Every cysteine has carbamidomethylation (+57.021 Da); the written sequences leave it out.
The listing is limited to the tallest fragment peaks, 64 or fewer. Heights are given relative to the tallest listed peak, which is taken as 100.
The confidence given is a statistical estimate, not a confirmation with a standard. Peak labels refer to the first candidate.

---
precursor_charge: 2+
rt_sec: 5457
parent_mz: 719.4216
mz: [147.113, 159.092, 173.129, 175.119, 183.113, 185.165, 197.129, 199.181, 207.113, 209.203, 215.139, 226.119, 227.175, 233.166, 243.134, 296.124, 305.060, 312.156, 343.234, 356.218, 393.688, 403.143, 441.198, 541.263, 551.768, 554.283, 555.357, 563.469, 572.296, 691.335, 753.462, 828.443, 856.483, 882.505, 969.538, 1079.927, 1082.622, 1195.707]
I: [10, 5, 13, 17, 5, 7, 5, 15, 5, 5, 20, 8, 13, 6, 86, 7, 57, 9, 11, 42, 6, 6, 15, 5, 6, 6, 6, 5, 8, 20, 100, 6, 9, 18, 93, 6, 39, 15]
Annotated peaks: 175.119 is y(1) +R | 555.357 is y(5) | 753.462 is y(7) +PT | 882.505 is y(8) +E | 969.538 is y(9) +S | 1082.622 is y(10) +I | 1195.707 is y(11) +I | 243.134 is b(2) +LE | 356.218 is b(3) +I | 215.139 is a(2) | 199.181 is internal II-CO | 227.175 is internal II
Best hit: LEIISEPTGPLLR (prob. 99%)
Mass error: +3.3 ppm
Intensity explained: 65%
Bond coverage: 7 of 12
Protein match: Membrane frizzled-related protein (Mfrp, Q8K480)
Taxon: Mus musculus
Precursor neutral mass: 1436.829 Da

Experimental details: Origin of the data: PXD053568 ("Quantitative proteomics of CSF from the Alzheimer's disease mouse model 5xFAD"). The sample derives from Mus musculus. Experimental condition: material: cerebrospinal fluid. The enzyme used for digestion was trypsin. The instrument was Q Exactive HF, and the fragmentation method was HCD.